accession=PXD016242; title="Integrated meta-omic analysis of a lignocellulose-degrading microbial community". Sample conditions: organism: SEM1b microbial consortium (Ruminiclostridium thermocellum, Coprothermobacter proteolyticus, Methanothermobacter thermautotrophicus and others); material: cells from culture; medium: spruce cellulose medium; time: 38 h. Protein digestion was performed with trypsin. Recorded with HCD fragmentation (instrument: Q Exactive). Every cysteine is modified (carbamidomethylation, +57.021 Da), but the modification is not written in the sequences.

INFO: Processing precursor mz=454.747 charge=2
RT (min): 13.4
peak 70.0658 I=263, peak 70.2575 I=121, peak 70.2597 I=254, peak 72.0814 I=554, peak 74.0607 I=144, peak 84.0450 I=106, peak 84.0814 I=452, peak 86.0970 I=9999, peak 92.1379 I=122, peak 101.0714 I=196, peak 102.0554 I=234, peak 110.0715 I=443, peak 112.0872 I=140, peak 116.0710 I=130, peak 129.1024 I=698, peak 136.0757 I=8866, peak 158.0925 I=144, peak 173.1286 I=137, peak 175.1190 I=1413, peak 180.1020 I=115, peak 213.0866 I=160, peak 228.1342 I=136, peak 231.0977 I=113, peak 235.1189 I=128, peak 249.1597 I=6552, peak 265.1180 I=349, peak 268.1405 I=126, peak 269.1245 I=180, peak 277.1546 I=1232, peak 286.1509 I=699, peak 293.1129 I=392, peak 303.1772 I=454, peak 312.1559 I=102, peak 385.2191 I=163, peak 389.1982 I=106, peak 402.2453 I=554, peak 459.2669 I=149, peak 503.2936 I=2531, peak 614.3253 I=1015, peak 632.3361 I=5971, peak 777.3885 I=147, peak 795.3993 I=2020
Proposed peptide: LYETVQR
Posterior probability: 99%
Competing matches: none
PTMs: none
Formula: C40H65N11O13
Calculated monoisotopic mass: 907.4763 Da
Matched intensity: 93%
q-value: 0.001
Source protein: Fe-S oxidoreductase (COPRO5265_1239, B5Y9U8)
Stretches of unproven order: none
Peak labels:
72.08  immonium V
74.06  immonium T
84.05  immonium E-H2O
86.10  immonium L/I
101.07  immonium Q
102.06  immonium E
112.09  immonium R-NH3
136.08  immonium Y
158.09  y1-NH3+
175.12  y1+
213.09  internal ET-H2O
228.13  internal VQ
231.10  internal ET
249.16  a2+
265.12  internal YE-CO
277.15  b2+
286.15  y2-NH3+
293.11  internal YE
303.18  y2+
385.22  y3-NH3+
389.20  y6-H2O++
402.25  y3+
503.29  y4+
614.33  y5-H2O+
632.34  y5+
777.39  y6-H2O+
795.40  y6+